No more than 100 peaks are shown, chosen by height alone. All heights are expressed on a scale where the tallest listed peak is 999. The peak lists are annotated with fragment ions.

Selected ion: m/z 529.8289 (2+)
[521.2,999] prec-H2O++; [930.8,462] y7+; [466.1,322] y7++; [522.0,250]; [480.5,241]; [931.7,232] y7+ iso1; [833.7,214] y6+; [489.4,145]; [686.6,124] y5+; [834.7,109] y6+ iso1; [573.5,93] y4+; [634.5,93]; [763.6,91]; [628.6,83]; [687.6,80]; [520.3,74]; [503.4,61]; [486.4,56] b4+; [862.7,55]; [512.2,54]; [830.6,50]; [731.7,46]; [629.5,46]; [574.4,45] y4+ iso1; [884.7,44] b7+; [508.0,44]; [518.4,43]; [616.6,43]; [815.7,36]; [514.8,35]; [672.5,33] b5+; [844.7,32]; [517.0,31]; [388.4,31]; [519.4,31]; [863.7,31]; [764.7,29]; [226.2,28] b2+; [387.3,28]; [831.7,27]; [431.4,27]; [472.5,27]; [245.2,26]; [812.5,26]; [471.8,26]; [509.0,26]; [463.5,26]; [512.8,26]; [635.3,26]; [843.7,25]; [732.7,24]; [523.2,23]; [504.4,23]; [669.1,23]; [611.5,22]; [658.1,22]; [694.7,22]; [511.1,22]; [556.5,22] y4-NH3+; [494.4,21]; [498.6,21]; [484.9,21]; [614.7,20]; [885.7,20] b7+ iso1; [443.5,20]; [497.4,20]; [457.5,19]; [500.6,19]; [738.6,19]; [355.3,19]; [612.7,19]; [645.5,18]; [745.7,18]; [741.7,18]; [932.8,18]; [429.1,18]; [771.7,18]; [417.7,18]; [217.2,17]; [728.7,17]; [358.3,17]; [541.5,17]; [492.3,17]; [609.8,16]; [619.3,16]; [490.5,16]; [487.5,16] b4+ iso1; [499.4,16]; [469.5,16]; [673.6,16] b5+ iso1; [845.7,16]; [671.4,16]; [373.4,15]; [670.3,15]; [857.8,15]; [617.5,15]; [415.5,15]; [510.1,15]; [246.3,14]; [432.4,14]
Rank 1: KPFLWVIR
How sure: low, 50%
Not ruled out: KPFLWVLR [low, 50%]
Leucine and isoleucine cannot be told apart here.
Neutral mass: 1057.643 Da

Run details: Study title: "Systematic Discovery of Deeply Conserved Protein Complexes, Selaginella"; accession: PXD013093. Taxon: Selaginella moellendorffii. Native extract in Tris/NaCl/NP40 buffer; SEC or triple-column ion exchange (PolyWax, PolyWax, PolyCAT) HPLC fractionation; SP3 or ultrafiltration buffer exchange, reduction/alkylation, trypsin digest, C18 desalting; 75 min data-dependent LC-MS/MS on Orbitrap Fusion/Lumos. Conditions of this sample: run type: fraction series; material: green tissue; extract: native protein extract, size exclusion chromatography; fraction: SEC fraction 23. Proteolysis was carried out with trypsin. Measurements were performed with Orbitrap Fusion Lumos as the instrument. The fragment scans are low resolution (about ±0.5 m/z).